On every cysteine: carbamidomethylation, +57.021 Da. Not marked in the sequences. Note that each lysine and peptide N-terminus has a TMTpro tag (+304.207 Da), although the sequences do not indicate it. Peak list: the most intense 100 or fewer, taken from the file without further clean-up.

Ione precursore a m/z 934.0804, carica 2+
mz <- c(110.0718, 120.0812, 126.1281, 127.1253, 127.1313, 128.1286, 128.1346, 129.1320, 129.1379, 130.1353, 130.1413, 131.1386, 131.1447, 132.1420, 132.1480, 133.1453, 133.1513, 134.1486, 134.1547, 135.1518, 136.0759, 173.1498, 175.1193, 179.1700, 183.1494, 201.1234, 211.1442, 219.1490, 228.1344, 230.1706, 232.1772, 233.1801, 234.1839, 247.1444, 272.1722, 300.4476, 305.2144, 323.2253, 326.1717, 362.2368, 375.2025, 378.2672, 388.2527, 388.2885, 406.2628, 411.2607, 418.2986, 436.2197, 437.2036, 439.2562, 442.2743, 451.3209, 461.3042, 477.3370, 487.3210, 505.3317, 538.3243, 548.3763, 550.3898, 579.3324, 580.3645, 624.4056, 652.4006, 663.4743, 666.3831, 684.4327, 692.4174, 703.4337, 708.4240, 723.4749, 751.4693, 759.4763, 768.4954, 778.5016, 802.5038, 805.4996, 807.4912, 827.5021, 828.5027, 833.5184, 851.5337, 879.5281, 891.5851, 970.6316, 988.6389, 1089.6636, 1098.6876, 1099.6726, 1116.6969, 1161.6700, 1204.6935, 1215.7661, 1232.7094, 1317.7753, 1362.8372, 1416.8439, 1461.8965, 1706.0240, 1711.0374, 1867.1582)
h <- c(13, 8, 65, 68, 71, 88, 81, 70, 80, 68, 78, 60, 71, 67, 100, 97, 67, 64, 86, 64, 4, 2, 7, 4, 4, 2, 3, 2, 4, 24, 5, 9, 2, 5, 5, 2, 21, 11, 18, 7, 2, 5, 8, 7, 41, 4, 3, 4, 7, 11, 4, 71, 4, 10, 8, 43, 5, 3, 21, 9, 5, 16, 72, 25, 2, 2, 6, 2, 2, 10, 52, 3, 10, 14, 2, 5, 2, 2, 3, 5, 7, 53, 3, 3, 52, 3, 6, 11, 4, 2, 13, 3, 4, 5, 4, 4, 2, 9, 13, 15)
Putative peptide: TVFVQPLDLVK
Match probability: 0.99
Modifications: only the fixed ones | Chemical formula: C76[13C]14H149N15[15N]4O22 | Share of listed intensity explained: 90% | Cleavages seen: 10 of 10 | Protein: Mitochondrial 2-oxoglutarate/malate carrier protein (SLC25A11, Q02978) | Residues: 36-46 | Protein's organism: Homo sapiens | Neutral mass: 1866.146 Da | Order taken from the database: none
Matched peaks: [(451.3209, "y1"), (550.3898, "y2"), (663.4743, "y3"), (778.5016, "y4"), (891.5851, "y5"), (988.6389, "y6"), (1116.6969, "y7"), (1215.7661, "y8"), (1362.8372, "y9"), (1461.8965, "y10"), (406.2628, "b1"), (505.3317, "b2"), (652.4006, "b3"), (751.4693, "b4"), (879.5281, "b5"), (1089.6636, "b7"), (1204.6935, "b8"), (1317.7753, "b9"), (1416.8439, "b10"), (970.6316, "y6-18"), (1098.6876, "y7-18"), (1099.6726, "y7-17"), (487.3210, "b2-18"), (378.2672, "a1"), (477.3370, "a2"), (624.4056, "a3"), (723.4749, "a4"), (851.5337, "a5"), (1867.1582, "prec"), (183.1494, "int. PL-28"), (211.1442, "int. PL"), (219.1490, "int. VF-28"), (228.1344, "int. VQ"), (247.1444, "int. VF"), (326.1717, "int. PLD"), (375.2025, "int. FVQ"), (439.2562, "int. PLDL"), (538.3243, "int. PLDLV"), (120.0812, "immonium F"), (305.2144, "cleaved tag"), (126.1281, "reporter"), (127.1253, "reporter"), (127.1313, "reporter"), (128.1286, "reporter"), (128.1346, "reporter"), (129.1320, "reporter"), (129.1379, "reporter"), (130.1353, "reporter"), (130.1413, "reporter"), (131.1386, "reporter"), (131.1447, "reporter"), (132.1420, "reporter"), (132.1480, "reporter"), (133.1453, "reporter"), (133.1513, "reporter"), (134.1486, "reporter"), (134.1547, "reporter"), (135.1518, "reporter")]

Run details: The sample under study is from Homo sapiens. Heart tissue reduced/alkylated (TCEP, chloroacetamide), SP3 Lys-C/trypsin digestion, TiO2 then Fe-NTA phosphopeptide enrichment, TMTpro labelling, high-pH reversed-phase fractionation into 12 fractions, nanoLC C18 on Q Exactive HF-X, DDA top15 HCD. The protease used was trypsin. For these measurements the instrument was Q Exactive HF-X. Peaks come from MaxQuant's processed lists, in which most multiply charged fragments are given as 1+.